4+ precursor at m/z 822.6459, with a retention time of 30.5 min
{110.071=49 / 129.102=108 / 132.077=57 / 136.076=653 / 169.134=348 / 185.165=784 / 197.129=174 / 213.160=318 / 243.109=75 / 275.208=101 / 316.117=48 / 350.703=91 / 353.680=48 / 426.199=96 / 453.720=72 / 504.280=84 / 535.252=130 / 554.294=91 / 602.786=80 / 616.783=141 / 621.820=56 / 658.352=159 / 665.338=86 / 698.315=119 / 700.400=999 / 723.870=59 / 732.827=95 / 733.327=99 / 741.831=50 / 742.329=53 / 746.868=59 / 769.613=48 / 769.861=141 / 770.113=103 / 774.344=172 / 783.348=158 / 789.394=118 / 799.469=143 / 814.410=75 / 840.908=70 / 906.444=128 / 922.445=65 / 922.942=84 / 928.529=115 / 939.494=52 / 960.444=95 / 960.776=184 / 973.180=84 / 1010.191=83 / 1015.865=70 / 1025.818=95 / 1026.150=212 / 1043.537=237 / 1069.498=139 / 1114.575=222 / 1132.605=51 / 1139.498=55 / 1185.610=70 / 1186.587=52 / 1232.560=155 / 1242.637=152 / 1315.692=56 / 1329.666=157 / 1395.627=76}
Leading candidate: IVPVSGVEHAEYYYSTYSGAADEVPVNDKK
Estimated probability: 0.90
Modifications: none
Molecular formula: C148H219N35O50
Calculated mass: 3286.5670 Da
Cleavages seen: 14 of 29
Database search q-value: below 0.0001
Protein: Carbamoyl phosphate synthase large chain (carB, B2UPH5)
Position in protein: 524-553
Organism: Akkermansia muciniphila
Residues whose order the peaks leave open: I1-V2, P3-V4, S5-Y13, S15-T16, D22-E23, P25-V26, N27-D28
Ion assignments:
y2: 275.208
y4: 504.280
y6: 700.400
y6²⁺: 350.703
y7: 799.469
y9: 1043.537
y10: 1114.575
y11: 1185.610
y12: 1242.637
y12²⁺: 621.820
y13: 1329.666
y13²⁺: 665.338
y14²⁺: 746.868
y16²⁺: 840.908
y17²⁺: 922.445
y26³⁺: 960.444
y28³⁺: 1025.818
y28⁴⁺: 769.613
b2: 213.160
y1-H2O: 129.102
a2: 185.165
int VP-CO: 169.134
int VP: 197.129
int ADE: 316.117
int PVND: 426.199
int PVNDK: 554.294
immonium H: 110.071
immonium Y: 136.076
y28⁴⁺+i: 769.861
y28⁴⁺+2i: 770.113
y17²⁺+i: 922.942
y26³⁺+i: 960.776
y28³⁺+i: 1026.150

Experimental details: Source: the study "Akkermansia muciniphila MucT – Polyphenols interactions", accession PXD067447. This sample is of Akkermansia muciniphila ATCC BAA-835 origin. Conditions of this sample: strain: MucT (ATCC BAA-835); material: cells; medium: basal medium; treatment: vehicle control; time: 21 h. Proteins were cut into peptides with trypsin. Spectra were recorded on Orbitrap Exploris 480 using HCD fragmentation.